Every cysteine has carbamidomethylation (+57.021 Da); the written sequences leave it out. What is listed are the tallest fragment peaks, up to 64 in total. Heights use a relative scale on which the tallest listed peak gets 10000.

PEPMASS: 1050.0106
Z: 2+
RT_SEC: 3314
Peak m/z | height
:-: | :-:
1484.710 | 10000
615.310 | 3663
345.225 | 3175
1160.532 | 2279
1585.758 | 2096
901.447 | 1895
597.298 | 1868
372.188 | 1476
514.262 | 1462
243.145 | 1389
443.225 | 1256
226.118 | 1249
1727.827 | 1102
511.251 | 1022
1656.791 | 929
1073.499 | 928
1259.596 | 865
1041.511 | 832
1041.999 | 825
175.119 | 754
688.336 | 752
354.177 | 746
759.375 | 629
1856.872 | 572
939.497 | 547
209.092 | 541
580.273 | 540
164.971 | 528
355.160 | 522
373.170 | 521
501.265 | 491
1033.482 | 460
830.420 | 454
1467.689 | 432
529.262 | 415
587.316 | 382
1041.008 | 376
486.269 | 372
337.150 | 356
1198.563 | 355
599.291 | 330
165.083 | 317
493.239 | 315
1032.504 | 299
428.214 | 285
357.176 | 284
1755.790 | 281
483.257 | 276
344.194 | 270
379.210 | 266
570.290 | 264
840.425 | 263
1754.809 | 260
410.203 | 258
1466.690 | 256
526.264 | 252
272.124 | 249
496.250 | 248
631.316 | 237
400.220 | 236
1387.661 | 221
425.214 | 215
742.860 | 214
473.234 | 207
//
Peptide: NKEAATPQVSGDAAAGGNDGLR
Confidence: near certain
PTMs: none | Molecular formula: C84H139N29O34 | Share of listed intensity explained: 84% | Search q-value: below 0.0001 | Protein match: tRNA/rRNA methyltransferase SpoU type domain-containing protein (LtaPh_2418100, A0A640KIY7) | Organism: Leishmania tarentolae | Precursor neutral mass: 2098.007 Da
Peaks accounted for:
- y1, 175.119
- b2-NH3, 226.118
- b2, 243.145
- int EAA, 272.124
- a3, 344.194
- y3, 345.225
- b3-H2O, 354.177
- b3-NH3, 355.160
- b3, 372.188
- int EAAT, 373.170
- int KEAA, 400.220
- b4-H2O, 425.214
- b4, 443.225
- a5, 486.269
- b5-H2O, 496.250
- b5, 514.262
- a6, 587.316
- b6-H2O, 597.298
- b6, 615.310
- y6, 631.316
- y7, 688.336
- y16^2, 742.860
- y8, 759.375
- y9, 830.420
- b8, 840.425
- y10, 901.447
- b9, 939.497
- precursor-H2O^2, 1041.008
- precursor-H2O^2 M+1, 1041.511
- y12, 1073.499
- y13, 1160.532
- b12, 1198.563
- y14, 1259.596
- y15, 1387.661
- y16-H2O, 1466.690
- y16-NH3, 1467.689
- y16, 1484.710
- y17, 1585.758
- y18, 1656.791
- y19, 1727.827
- b19, 1754.809
- y20, 1856.872

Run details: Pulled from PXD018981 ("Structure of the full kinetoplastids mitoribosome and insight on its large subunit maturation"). Organisms in this study: Leishmania tarentolae and Trypanosoma cruzi cruzi. Cryo-EM study of mitoribosomes purified from the kinetoplastid parasites Leishmania tarentolae and Trypanosoma cruzi. Proteomics of the purified mitoribosome samples identifies their protein composition. The two species are analysed separately, without a treatment comparison. Digest: trypsin. These are HCD spectra acquired on Q Exactive.